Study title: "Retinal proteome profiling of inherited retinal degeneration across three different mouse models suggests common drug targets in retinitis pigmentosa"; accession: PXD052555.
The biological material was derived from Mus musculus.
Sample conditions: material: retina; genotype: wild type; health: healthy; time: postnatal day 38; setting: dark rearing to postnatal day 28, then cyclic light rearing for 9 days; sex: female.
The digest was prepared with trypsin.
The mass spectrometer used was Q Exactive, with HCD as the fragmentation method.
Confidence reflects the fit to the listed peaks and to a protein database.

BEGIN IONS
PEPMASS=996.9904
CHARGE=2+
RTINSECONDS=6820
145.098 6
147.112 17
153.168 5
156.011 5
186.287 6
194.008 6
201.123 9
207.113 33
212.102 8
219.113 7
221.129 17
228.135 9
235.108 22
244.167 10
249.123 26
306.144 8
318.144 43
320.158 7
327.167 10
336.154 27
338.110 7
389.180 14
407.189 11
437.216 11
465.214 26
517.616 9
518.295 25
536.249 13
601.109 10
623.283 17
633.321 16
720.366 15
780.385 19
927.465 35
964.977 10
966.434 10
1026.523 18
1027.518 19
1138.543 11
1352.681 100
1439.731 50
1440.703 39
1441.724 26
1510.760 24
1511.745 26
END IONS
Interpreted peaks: y(1)+ +K = 147.112 | y(5)+ = 518.295 | y(6)+ +D = 633.321 | y(7)+ +F = 780.385 | y(8)+ +F = 927.465 | y(9)+ +V = 1026.523 | y(12)+ +PTQ = 1352.681 | y(13)+ +S = 1439.731 | y(13)++ = 720.366 | y(14)+ +A = 1510.760 | b(2)+ +SF = 235.108 | b(3)+ +T = 336.154 | b(3)-H2O+ = 318.144 | b(4)-H2O+ = 465.214 | b(5)-H2O+ = 536.249 | b(6)-H2O+ = 623.283 | a(2)+ = 207.113 | FA internal = 219.113 | FT-CO internal = 221.129 | QV internal = 228.135 | FT internal = 249.123 | FAS internal = 306.144 | TFA internal = 320.158 | PTQ internal = 327.167 | y(9)+ iso1 = 1027.518
Peptide: SFTFASPTQVFFDSANVK
Chance of being right: 0.99
Chemical formula: C93H133N21O28
Monoisotopic mass: 1991.9629 Da
Source protein: ATP synthase F(1) complex subunit delta, mitochondrial (Atp5f1d, Q9D3D9)
Residues: 39-56
Taxon: Mus musculus
Neutral mass: 1991.966 Da
Peptide ends: one end was not made by the enzyme